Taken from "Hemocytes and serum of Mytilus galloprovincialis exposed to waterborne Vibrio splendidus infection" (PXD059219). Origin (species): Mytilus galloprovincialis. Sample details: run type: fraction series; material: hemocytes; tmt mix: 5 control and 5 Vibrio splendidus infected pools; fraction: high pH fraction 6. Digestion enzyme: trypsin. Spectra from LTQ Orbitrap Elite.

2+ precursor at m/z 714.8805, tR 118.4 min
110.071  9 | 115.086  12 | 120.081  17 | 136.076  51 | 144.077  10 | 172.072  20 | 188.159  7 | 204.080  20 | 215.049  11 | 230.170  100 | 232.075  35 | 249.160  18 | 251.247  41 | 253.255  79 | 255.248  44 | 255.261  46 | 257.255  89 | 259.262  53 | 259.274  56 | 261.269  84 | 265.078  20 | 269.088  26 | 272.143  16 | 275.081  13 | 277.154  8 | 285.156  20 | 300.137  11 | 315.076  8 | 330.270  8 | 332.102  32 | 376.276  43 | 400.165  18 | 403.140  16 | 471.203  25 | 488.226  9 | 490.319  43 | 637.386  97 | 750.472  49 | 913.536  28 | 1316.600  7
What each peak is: intact tag (230.17); y3 (637.39); Imm-Y (136.08); y4 (750.47); y2 (490.32); y1 (376.28); b2 (232.08); int C(+57.02)NG (332.10); y5 (913.54); a2 (204.08); int NGL (285.16); Imm-F (120.08); b4 (403.14)
Sequence: AC(+57.02)NGLYIFNK(+229.16) [0.99]
Modified residues: carbamidomethylation on C2 and a TMT 6/10/11-plex tag on K10
Chemical formula: C62[13C]4H102N15[15N]O17S
Precursor error: +2.1 ppm
Bonds covered: 7 of 9
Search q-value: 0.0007
Observed mass: 1427.746 Da
Order taken from the database: A1-C2, N3-G4